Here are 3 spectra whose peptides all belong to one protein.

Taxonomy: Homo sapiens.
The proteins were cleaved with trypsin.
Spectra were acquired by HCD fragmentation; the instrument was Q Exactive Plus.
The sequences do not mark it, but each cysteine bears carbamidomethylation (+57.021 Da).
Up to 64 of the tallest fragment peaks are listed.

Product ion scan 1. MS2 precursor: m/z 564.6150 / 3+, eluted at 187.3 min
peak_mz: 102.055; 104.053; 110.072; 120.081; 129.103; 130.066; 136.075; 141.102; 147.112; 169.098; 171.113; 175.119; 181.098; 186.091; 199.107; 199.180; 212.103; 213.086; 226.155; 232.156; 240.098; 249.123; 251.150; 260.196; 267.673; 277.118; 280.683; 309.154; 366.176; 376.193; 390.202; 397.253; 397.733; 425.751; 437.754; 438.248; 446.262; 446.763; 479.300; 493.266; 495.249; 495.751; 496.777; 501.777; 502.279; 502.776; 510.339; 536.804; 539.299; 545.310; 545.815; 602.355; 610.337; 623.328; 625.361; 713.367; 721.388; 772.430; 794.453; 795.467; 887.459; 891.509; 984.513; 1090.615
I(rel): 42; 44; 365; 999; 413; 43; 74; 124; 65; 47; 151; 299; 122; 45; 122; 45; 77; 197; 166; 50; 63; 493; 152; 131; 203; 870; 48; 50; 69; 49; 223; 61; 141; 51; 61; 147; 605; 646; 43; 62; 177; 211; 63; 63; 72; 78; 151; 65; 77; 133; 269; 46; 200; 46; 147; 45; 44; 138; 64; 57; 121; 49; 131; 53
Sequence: APKIS(ph)MPDFDLHLK
Confidence: secure, 99%
Assignments: 120.081 -> imm(F), 129.103 -> y1-H2O, 110.072 -> imm(H), 610.337 -> b6-H3PO4, 510.339 -> y4, 625.361 -> y5, 772.430 -> y6, 984.513 -> y8, 260.196 -> y2, 141.102 -> a2, 887.459 -> y7, 366.176 -> int DLH, 147.112 -> y1, 397.253 -> y3, 169.098 -> b2, 104.053 -> imm(M), 479.300 -> b5-H3PO4

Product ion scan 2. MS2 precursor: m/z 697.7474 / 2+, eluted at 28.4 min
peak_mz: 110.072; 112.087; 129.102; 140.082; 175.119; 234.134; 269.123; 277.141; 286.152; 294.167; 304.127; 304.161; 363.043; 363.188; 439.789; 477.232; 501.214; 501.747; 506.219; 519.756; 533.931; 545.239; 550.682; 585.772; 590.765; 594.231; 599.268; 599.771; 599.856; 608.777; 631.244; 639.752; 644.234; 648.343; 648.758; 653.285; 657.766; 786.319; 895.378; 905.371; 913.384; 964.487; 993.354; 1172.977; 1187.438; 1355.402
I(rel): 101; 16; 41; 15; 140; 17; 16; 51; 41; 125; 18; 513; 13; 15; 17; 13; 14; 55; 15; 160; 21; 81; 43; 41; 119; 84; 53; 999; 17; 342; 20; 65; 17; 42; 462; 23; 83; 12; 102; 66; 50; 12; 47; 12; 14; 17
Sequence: HRS(ph)NS(ph)FSDER
Confidence: secure, 99%
Assignments: 304.161 -> y2, 648.758 -> prec-H3PO4(2+), 175.119 -> y1, 294.167 -> b2, 110.072 -> imm(H), 277.141 -> b2-NH3, 993.354 -> b8-H3PO4, 286.152 -> y2-H2O, 653.285 -> y5, 644.234 -> b5-H3PO4, 112.087 -> imm(R-NH3), 506.219 -> y4, 363.188 -> b3-H3PO4, 477.232 -> b4-H3PO4

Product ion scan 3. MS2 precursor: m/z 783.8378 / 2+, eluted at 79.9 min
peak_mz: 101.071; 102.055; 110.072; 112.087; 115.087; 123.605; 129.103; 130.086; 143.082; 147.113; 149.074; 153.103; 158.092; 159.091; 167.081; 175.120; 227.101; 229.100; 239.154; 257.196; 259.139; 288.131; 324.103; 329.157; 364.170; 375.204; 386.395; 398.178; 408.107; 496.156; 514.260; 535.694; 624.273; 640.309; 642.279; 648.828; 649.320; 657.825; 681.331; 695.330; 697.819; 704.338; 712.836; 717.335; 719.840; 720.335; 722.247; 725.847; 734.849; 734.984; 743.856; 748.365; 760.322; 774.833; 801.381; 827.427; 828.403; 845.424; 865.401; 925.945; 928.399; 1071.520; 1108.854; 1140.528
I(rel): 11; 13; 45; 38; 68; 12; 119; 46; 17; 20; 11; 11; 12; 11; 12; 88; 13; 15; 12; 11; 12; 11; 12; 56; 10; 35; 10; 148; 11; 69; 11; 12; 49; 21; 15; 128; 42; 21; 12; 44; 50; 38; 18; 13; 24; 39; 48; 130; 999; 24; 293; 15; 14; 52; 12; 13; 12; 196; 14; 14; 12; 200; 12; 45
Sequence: GDRS(ph)PEPGQTWTR
Confidence: secure, 99%
Assignments: 734.849 -> prec-H3PO4(2+), 1071.520 -> y9, 845.424 -> y7, 398.178 -> b4-H3PO4, 648.828 -> y11-H3PO4(2+), 175.120 -> y1, 496.156 -> b4, 329.157 -> b3, 774.833 -> prec-H2O(2+), 697.819 -> y11(2+), 624.273 -> b6-H3PO4, 722.247 -> b6, 1140.528 -> y10-H3PO4, 112.087 -> imm(R-NH3), 748.365 -> y6, 227.101 -> int PE, 827.427 -> y7-H2O, 102.055 -> imm(E), 259.139 -> y2-NH3, 828.403 -> y7-NH3, 158.092 -> y1-NH3, 101.071 -> imm(Q), 159.091 -> imm(W)

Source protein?
Neuroblast differentiation-associated protein AHNAK (AHNAK, Q09666).